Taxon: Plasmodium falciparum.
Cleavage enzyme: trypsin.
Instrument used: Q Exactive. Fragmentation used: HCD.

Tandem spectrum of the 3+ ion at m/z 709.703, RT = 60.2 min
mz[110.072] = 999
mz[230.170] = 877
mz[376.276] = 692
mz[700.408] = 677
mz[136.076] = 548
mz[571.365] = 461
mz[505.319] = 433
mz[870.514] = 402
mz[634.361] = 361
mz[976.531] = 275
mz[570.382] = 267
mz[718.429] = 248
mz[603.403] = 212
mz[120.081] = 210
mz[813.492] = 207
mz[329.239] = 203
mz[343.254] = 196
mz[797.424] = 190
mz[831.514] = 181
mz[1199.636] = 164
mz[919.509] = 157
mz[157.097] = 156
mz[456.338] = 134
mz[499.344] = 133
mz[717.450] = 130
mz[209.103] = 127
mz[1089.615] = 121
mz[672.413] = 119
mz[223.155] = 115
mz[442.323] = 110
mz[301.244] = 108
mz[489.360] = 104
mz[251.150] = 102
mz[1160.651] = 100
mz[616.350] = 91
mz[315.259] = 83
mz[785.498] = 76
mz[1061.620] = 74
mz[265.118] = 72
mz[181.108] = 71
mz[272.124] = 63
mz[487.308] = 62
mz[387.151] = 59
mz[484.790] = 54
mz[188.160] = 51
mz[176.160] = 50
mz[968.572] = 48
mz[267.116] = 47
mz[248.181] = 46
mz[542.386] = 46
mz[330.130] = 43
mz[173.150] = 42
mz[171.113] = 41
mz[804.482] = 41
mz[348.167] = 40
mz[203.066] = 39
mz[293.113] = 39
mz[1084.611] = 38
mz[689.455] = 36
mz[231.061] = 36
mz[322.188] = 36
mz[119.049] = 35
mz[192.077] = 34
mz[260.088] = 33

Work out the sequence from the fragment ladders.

Neutral precursor mass: 2126.087 Da, from m/z 709.703 at charge 3+.

y ions read from the C-terminal end; the starting point is water plus a proton (19.018):
y1 376.276: +357.258 = K(+229.16)
y2 505.319: +129.043 = E
y3 634.361: +129.042 = E
y4 797.424: +163.063 = Y
Last y -> MH+ (whole peptide): 1329.67 = an unread stretch

The b ladder begins at 1.007 (a proton) and is read from the N-terminus:
b1 343.254: +342.247 = L/I with the terminal +229.16
b2 456.338: +113.084 = L/I
b3 571.365: +115.027 = D
b4 700.408: +129.043 = E
b5 813.492: +113.084 = L/I
b6 870.514: +57.022 = G
b8 1084.611: +214.097 = a gap that could be D + V
b9 1199.636: +115.025 = D

From b 1199.636, y 797.424 and the neutral mass: 131.04 = M

Sequence with mass gaps: (tmt)-LLDELG<gap 214.097>DMYEEK(tmt). Leu and Ile weigh the same, so both are written L.

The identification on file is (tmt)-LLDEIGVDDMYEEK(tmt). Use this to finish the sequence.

VD accounts for the 214.097 gap (calc. 214.095).
The whole peptide comes to 2126.086 Da, against 2126.087 measured.

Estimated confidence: very high
Assignments:
Y immonium	136.076
int GV	157.097
int IG	171.113
int DD-CO	203.066
cleaved tag	230.170
int DD	231.061
int YE-CO	265.118
int GVD	272.124
int YE	293.113
a1	315.259
int VDD	330.130
b1	343.254
y1	376.276
int GVDD	387.151
b2	456.338
y2-H2O	487.308
y2	505.319
b3	571.365
y3-H2O	616.350
y3	634.361
a4	672.413
b4	700.408
a5	785.498
y4	797.424
b5	813.492
b6	870.514
b8	1084.611
b9	1199.636